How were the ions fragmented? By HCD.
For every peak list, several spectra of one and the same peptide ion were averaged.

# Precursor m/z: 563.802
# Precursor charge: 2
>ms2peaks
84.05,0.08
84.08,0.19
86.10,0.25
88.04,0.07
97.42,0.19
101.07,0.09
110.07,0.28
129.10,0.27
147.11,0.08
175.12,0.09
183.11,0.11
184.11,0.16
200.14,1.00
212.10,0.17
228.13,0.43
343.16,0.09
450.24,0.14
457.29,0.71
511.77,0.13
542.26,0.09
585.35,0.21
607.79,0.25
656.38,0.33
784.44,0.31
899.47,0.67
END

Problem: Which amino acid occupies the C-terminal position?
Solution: Lysine (K)

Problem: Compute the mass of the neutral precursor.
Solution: 1125.589 Da [(m/z − 1.00728) × 2].

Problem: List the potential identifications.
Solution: NLDQAQPGRK
Probability correct: 99%

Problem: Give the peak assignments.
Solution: Q-NH3 immonium (84.05); K-NH3 immonium (84.08); L/I immonium (86.10); D immonium (88.04); Q immonium (101.07); y1-H2O (129.10); y1 (147.11); a2 (200.14); b2 (228.13); b3 (343.16); y8++ (450.24); y4 (457.29); b5 (542.26); y5 (585.35); y6 (656.38); y7 (784.44); y8 (899.47)